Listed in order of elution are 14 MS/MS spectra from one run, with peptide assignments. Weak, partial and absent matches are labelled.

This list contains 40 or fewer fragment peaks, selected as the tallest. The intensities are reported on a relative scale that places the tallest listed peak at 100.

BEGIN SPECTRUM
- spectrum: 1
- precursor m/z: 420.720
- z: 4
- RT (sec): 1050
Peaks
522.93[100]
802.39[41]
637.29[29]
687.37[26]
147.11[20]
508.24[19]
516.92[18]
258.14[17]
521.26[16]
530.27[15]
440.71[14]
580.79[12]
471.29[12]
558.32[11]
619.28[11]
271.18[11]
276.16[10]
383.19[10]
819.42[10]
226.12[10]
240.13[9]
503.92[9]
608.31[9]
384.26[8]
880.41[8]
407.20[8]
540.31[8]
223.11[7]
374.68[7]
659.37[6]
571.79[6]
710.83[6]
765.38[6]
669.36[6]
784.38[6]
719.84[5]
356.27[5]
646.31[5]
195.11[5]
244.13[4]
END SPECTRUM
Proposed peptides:
1. LGGK[+28.0313]LSSEDKETMEK [85%]
Formula: C70H122N18O27S
Assignments:
147.11	y1
276.16	y2
407.20	y3
508.24	y4
637.29	y5
765.38	y6
383.19	y6++
880.41	y7
440.71	y7++
503.92	y13+++
522.93	y14+++
384.26	b4
258.14	y2-H2O
619.28	y5-H2O
374.68	y6-NH3++
356.27	a4
244.13	int DK
271.18	int GGK[+28.0313]

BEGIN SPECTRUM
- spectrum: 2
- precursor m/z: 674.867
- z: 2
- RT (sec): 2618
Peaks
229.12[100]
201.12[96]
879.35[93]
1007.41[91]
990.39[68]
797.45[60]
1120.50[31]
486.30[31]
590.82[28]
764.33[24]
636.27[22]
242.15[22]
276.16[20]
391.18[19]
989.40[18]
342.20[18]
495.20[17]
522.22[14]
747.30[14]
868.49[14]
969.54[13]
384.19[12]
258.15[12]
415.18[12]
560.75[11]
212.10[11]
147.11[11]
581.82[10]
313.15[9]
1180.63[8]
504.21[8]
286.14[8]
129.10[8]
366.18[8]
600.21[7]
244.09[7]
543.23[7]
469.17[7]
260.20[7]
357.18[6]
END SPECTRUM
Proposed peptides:
1. PAPNTAPVDPTLR [90%]
Formula: C59H97N17O19
Assignments:
486.30	y4
797.45	y7
868.49	y8
969.54	y9
1180.63	y11
590.82	y11++
581.82	y11-H2O++

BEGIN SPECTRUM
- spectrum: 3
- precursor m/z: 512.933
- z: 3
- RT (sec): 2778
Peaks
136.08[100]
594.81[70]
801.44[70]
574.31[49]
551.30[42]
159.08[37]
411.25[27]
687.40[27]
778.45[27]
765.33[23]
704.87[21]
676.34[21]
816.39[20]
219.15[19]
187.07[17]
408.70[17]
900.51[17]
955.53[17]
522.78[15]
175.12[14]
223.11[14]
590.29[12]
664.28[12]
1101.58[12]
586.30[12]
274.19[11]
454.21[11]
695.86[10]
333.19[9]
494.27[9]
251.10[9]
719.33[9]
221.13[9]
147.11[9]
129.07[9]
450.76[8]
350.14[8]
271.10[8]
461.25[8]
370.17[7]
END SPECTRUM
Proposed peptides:
1. GAGATHSPPTDLVWK [75%]
Assignments:
147.11	y1
333.19	y2
955.53	y8
704.87	y13++
129.07	b2
695.86	y13-H2O++

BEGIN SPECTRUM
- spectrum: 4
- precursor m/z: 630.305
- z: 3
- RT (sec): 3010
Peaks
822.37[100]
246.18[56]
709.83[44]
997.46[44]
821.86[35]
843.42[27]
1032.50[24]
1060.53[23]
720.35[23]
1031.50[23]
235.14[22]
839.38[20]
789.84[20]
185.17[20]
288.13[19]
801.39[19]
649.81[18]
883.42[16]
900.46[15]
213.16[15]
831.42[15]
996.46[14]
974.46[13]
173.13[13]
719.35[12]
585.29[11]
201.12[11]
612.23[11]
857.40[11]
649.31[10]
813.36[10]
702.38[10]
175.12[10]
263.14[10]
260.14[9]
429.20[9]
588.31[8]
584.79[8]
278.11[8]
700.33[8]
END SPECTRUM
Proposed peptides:
1. LGLMRDDVMHETEDVK isolated at M+1 [90%]
Formula: C78H130N22O28S2
Assignments:
246.18	y2
720.35	y6
857.40	y7
429.20	y7++
801.39	b7
900.46	b8
1031.50	b9
584.79	b10++
649.31	b11++
821.86	b14++
585.29	b10++ iso1
649.81	b11++ iso1
822.37	b14++ iso1
1032.50	b9 iso1

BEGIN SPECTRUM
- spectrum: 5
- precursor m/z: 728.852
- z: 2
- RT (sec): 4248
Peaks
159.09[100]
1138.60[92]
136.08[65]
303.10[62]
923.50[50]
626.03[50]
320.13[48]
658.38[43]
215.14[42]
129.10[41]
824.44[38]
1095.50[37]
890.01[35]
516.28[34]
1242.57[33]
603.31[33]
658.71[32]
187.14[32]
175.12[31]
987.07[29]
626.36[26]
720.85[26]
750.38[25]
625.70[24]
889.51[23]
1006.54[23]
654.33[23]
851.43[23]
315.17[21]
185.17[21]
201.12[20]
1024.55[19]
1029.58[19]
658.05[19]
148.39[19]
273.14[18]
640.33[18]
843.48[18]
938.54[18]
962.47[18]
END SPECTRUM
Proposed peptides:
1. LTFDT[+27.9949]TFSPNTGK [85%]
Formula: C65H97N15O23
Assignments:
516.28	y5
603.31	y6
750.38	y7
851.43	y8
1095.50	y10
1242.57	y11
215.14	b2
129.10	y1-H2O
962.47	y9-H2O
187.14	a2

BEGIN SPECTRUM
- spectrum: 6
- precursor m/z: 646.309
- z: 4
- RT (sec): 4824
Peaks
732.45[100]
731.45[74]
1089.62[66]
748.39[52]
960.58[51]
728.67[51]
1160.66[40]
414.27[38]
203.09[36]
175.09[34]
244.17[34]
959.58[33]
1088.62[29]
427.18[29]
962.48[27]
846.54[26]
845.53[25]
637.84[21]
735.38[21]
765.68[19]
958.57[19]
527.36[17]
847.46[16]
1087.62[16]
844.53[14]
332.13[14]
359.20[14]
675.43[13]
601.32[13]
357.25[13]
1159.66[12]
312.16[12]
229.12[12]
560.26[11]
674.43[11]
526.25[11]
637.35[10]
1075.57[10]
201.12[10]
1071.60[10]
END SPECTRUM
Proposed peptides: unknown

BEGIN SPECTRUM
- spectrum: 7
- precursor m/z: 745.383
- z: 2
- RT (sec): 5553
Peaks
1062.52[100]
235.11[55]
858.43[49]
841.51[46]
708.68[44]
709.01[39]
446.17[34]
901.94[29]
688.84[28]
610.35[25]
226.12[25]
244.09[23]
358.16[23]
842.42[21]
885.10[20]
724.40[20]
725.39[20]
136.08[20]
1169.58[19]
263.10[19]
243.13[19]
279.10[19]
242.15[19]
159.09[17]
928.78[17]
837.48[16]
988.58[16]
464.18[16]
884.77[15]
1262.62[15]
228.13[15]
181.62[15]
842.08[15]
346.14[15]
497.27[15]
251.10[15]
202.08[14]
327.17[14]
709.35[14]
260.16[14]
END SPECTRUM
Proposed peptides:
1. LNPQTGLIDYDQL [85%]
Formula: C66H104N16O23
Termini: one end was not made by the enzyme
Assignments:
260.16	y2
1262.62	y11
228.13	b2
724.40	b7
837.48	b8
242.15	y2-H2O
243.13	y2-NH3
358.16	y3-NH3
136.08	immonium Y

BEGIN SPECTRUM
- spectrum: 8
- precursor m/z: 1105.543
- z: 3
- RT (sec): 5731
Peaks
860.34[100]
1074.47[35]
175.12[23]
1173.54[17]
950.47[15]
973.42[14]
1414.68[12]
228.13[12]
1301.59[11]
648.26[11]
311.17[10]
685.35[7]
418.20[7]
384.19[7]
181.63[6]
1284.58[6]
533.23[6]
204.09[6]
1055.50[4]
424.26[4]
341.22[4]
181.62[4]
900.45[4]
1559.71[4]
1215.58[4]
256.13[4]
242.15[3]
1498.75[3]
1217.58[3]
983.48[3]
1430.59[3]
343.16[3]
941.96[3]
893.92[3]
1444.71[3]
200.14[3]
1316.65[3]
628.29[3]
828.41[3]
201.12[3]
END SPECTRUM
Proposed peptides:
1. INSSPSVNTTASGVEDLNIIQVTIPDDDNER isolated at M+1 [99%]
Formula: C137H225N39O56
Assignments:
175.12	y1
418.20	y3
533.23	y4
648.26	y5
860.34	y7
973.42	y8
1074.47	y9
1173.54	y10
1301.59	y11
1414.68	y12
228.13	b2
685.35	b7
900.45	b9
1559.71	b16
1284.58	y11-NH3
384.19	b4-H2O
983.48	b10-H2O
1055.50	b11-NH3
200.14	a2
201.12	int VT
242.15	int IQ
341.22	int LNI
343.16	int DLN

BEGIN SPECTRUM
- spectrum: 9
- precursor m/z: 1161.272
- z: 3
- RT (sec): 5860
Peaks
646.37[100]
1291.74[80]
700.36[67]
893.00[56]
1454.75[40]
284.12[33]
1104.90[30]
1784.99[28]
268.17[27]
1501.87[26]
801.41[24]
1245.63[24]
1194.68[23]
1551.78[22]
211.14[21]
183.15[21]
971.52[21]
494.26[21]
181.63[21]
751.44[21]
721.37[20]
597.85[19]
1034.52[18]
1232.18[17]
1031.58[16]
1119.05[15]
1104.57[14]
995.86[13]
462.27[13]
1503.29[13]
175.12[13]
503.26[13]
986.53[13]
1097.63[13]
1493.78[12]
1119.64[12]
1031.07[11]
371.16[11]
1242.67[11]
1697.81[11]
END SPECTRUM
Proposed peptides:
1. GIPLPTGDTS[+79.9663]PEPELLPGEPLPPPKEVINGNVK [50%]
Assignments:
1097.63	y10
1194.68	y11
597.85	y11++
1291.74	y12
646.37	y12++
1501.87	y14
751.44	y14++
1784.99	y17
893.00	y17++
1232.18	y23++
1104.57	y31+++
268.17	b3
1697.81	b16
183.15	int IP-CO
211.14	int IP
284.12	int PGE
371.16	int PTGD
494.26	int PGEPL
1104.90	y31+++ iso1

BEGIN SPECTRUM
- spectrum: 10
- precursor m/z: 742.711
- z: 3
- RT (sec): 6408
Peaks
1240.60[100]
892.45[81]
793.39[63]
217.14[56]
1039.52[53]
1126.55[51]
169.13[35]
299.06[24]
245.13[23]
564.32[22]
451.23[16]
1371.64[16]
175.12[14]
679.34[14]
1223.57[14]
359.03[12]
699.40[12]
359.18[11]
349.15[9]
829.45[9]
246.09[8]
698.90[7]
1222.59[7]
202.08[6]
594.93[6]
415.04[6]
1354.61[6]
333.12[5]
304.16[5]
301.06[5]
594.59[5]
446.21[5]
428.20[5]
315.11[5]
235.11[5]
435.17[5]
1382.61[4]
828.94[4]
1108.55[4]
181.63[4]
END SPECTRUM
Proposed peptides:
1. EGFSFMEPVLASIKPDFGPR isolated at M+2 [40%]
Assignments:
175.12	y1
698.90	y13++
828.94	y15++
1039.52	y19-NH3++
699.40	y13++ iso1
829.45	y15++ iso1

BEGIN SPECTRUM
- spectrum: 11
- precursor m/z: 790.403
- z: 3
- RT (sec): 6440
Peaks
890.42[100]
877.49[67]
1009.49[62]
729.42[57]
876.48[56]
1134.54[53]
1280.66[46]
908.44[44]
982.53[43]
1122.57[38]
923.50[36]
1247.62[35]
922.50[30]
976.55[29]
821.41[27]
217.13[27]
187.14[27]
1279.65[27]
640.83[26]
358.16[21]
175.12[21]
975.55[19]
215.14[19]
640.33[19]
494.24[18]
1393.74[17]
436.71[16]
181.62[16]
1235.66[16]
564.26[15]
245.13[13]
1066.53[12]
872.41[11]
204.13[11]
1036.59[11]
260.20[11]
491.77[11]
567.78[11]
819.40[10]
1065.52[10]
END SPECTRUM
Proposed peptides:
1. C[+39.9949]IAVHPTQPFILTSSDDMLIK [70%]
Assignments:
260.20	y2
187.14	y3++
821.41	y7
908.44	y8
1009.49	y9
1122.57	y10
1235.66	y11
564.26	b5
890.42	b8
494.24	b9++
1134.54	b10
567.78	b10++
1247.62	b11
872.41	b8-H2O
436.71	b8-H2O++
215.14	int LT
217.13	int PF-CO
245.13	int PF

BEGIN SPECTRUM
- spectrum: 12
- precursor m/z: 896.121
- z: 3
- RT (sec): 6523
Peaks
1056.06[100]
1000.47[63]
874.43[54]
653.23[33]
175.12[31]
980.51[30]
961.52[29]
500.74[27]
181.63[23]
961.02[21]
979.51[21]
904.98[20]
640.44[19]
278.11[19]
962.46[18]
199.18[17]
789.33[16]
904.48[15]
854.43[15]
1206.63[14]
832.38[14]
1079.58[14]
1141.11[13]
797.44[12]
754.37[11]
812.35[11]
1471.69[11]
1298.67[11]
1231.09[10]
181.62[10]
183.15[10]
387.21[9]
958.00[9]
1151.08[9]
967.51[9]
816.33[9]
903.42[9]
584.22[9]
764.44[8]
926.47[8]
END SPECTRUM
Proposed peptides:
1. LIC[+57.0215]C[+47.9847]DILDVLDKHLIPAANTGESK [40%]
Assignments:
874.43	y9
797.44	y15++
904.48	y17++
961.02	y18++
387.21	b3
653.23	b5
199.18	a2
904.98	y17++ iso1
961.52	y18++ iso1

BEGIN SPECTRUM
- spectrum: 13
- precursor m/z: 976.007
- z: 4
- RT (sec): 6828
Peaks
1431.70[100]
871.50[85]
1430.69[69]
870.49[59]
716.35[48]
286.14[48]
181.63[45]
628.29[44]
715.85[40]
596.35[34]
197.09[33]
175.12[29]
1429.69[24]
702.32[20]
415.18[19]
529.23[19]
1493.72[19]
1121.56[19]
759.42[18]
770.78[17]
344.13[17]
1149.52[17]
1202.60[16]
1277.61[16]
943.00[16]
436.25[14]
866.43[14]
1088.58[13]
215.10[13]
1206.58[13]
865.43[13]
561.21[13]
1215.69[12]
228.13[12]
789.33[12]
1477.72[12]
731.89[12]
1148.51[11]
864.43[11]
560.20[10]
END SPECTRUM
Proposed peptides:
1. TVPVSSNDTSSSALQEAVPLTSSTDPLPVFLYPPVQR isolated at M+1 [60%]
Assignments:
175.12	y1
596.35	y5
759.42	y6
1215.69	y10

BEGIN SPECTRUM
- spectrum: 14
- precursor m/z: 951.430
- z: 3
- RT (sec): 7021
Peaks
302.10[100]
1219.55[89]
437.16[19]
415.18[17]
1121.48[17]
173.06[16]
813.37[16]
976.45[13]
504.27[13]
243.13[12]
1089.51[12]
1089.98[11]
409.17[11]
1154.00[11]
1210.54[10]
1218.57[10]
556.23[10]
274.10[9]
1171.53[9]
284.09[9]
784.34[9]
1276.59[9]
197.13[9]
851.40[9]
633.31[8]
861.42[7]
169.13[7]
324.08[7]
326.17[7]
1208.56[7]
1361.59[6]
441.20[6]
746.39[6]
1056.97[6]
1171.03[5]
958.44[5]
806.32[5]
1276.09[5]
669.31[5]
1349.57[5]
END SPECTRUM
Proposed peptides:
1. DGELPVEDDIDLSDVELDDLEKDEL plus a sodium ion in place of a proton (+21.982 Da), site not determined [90%]
Assignments:
504.27	y4
633.31	y5
746.39	y6
861.42	y7
976.45	y8
1218.57	y10
1056.97	y18++
1171.03	y20++
1219.55	y21++
1276.09	y22++
173.06	b2
302.10	b3
415.18	b4
243.13	y2-H2O
958.44	y8-H2O
1210.54	y21-H2O++
284.09	b3-H2O
274.10	a3
169.13	int PV-CO
197.13	int PV
326.17	int PVE
441.20	int PVED
556.23	int PVEDD
669.31	int PVEDDI
1171.53	y20++ iso1
1276.59	y22++ iso1

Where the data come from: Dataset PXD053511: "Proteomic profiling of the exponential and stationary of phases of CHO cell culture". The sample was obtained from Cricetulus griseus. Sample conditions: strain: CHO-K1GS (non-antibody producing); material: cell pellet; medium: CD FortiCHO with 4 mM L-glutamine; treatment: cycloheximide before harvest; dose: 100 µg/ml for 5 min; time: 96 h (exponential phase). The sample was digested using trypsin. Spectra were acquired by HCD fragmentation; the instrument was Orbitrap Eclipse.